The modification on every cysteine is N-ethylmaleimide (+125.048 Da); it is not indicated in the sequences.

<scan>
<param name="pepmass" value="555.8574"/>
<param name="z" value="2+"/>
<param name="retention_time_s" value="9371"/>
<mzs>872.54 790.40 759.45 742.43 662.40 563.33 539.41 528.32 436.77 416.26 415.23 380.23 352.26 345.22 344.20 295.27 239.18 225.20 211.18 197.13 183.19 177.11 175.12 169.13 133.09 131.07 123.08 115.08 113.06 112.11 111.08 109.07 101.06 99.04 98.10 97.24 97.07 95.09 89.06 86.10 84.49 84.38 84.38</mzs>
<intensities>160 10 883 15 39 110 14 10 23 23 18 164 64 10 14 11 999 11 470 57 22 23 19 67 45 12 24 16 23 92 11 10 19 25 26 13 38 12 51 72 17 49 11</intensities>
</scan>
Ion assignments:
y1 175.12
y3 345.22
y4 416.26
y5 563.33
y6 662.40
y7 759.45
y7++ 380.23
y8 872.54
y8++ 436.77
b2 239.18
b3 352.26
y7-NH3 742.43
a1 98.10
a2 211.18
int. PV-CO 169.13
int. PV 197.13
int. PVF 344.20
int. PVFA 415.23
int. PVFAL 528.32
Imm-L/I 86.10
Matches:
  [Delta:H(2)C(2)]-VLIPVFALGR, good
Modified residues: an acetaldehyde adduct on the N-terminus
Monoisotopic mass: 1109.6961 Da
Error: +3.7 ppm
Observed mass: 1109.700 Da
Residues whose order the peaks leave open: V1-L2, L8-G9

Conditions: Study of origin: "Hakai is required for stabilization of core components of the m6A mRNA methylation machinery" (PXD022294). Biological source: Drosophila melanogaster. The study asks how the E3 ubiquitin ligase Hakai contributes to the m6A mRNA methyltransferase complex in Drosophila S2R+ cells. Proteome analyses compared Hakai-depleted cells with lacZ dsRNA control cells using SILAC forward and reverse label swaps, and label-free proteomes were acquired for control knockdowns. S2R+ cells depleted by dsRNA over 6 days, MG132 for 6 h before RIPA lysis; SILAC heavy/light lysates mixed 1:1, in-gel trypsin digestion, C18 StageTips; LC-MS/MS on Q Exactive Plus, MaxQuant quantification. Digestion was done with trypsin. Spectra from Q Exactive Plus, fragmentation method HCD.